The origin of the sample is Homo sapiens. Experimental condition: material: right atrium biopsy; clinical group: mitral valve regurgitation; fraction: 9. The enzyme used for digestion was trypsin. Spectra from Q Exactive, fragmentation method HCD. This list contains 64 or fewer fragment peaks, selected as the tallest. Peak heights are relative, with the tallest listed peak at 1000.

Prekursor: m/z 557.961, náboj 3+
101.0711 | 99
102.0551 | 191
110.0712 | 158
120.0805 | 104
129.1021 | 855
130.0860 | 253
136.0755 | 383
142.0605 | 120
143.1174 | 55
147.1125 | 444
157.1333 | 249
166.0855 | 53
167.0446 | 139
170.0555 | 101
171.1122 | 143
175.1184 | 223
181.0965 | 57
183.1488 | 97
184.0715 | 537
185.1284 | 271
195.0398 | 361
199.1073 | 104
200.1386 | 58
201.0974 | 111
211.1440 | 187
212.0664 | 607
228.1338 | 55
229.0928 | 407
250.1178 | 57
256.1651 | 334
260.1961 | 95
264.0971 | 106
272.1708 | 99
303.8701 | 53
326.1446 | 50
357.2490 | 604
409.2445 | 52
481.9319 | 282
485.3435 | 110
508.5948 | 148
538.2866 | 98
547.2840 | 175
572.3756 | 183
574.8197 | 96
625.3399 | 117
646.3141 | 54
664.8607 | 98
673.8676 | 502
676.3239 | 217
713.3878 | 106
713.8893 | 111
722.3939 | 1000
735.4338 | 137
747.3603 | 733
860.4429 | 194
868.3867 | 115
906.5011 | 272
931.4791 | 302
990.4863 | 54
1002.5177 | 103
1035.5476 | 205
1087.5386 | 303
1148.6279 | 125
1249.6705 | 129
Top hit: NNPPTLEGNYSKPLK
Chance of being right: 0.99
Other possibilities: none
PTMs: none | Formula: C74H118N20O24 | Share of listed intensity explained: 59% | From protein: Serine/threonine-protein kinase 24 (STK24, Q9Y6E0) | Species: Homo sapiens | Residues whose order the peaks leave open: G8-N9
Fragment matches:
imm E: 102.0551
y1-18: 129.1021
y1-17: 130.0860
imm Y: 136.0755
y1: 147.1125
int. PT-28: 171.1122
int. PT-18: 181.0965
int. PL-28: 183.1488
int. PT: 199.1073
a2: 201.0974
int. PL: 211.1440
b2-17: 212.0664
b2: 229.0928
y2: 260.1961
b3: 326.1446
y3: 357.2490
int. PPTL: 409.2445
y13(3+): 481.9319
y4: 485.3435
int. PPTLE: 538.2866
y5: 572.3756
y10(2+): 574.8197
y11(2+): 625.3399
y12-18(2+): 664.8607
y12(2+): 673.8676
y13-18(2+): 713.3878
y13-18(2+) M+1: 713.8893
y13(2+): 722.3939
y6: 735.4338
y8: 906.5011
y9: 1035.5476
y10: 1148.6279
y11: 1249.6705